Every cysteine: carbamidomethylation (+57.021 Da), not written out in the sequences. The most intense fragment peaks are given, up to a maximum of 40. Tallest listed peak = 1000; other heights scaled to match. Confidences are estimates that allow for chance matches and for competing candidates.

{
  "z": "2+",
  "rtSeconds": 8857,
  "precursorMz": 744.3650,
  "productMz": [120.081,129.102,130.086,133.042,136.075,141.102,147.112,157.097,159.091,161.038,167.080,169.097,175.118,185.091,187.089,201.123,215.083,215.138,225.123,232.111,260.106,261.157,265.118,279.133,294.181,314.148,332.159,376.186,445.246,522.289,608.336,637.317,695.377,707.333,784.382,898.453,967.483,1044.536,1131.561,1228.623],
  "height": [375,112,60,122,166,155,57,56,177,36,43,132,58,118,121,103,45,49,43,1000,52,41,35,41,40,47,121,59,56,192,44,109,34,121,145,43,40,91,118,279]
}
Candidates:
#1 CVPSFLFDFLDK - 99%
Mods: only the fixed ones | Formula: C71H102N14O19S | Calculated mass: 1486.7166 Da | Error: -0.8 ppm | Share of listed intensity explained: 71% | Bonds covered: 7 of 11 | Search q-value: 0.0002 | Residues the ladder does not order: C1-V2, F5-L6, F9-D11
Fragment assignments: 120.08: immonium F, 129.10: y1-H2O, 130.09: y1-NH3, 133.04: a1, 147.11: y1, 157.10: PS-CO internal, 167.08: PS-H2O internal, 185.09: PS internal, 232.11: a2, 260.11: b2, 261.16: FL internal, 314.15: PSF-H2O internal, 332.16: PSF internal, 376.19: LFD internal, 445.25: PSFL internal, 522.29: y4, 637.32: y5, 707.33: PSFLFD internal, 784.38: y6, 1044.54: y8, 1131.56: y9, 1228.62: y10

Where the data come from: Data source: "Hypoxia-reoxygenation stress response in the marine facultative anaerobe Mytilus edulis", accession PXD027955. Sample organism: Mytilus edulis. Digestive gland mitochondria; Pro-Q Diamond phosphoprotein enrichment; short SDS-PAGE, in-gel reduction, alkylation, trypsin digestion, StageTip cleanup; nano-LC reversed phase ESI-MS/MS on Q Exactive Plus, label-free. Sample details: material: digestive gland mitochondria; extract: phosphoprotein enrichment; treatment: normoxic control. Proteolysis was carried out with trypsin.